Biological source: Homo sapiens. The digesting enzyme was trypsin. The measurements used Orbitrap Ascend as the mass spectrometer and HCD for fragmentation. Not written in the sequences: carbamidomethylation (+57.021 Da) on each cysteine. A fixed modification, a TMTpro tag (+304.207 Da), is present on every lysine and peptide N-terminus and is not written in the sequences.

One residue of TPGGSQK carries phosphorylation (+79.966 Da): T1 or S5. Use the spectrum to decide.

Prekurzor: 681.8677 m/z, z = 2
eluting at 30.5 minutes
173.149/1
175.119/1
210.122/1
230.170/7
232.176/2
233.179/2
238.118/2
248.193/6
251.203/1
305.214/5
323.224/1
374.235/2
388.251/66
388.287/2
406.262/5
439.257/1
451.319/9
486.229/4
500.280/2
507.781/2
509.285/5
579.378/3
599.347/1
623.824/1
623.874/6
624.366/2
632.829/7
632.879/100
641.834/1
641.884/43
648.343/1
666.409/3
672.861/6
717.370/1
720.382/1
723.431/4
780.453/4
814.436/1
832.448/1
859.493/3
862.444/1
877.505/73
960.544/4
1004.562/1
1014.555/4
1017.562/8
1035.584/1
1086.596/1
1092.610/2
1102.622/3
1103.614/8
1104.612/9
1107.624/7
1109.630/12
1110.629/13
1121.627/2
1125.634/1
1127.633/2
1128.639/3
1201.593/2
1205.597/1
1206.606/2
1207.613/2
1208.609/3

ion(s): b1+ at 486.229, y4+ at 723.431 and y6+ at 877.505 | fits: T1 | does not fit: S5. T1 is the site: T[+79.9663]PGGSQK.

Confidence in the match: 0.99
Identified fragments: {"precursor-H3PO4++": 632.879, "y6+": 877.505, "y1+": 451.319, "precursor-H2O++": 672.861, "whole tag": 305.214, "b1+": 486.229, "y4+": 723.431, "y5+": 780.453, "y6-H2O+": 859.493, "y2+": 579.378, "y3+": 666.409, "y6++": 439.257, "b6-H3PO4+": 814.436, "b4-H3PO4+": 599.347}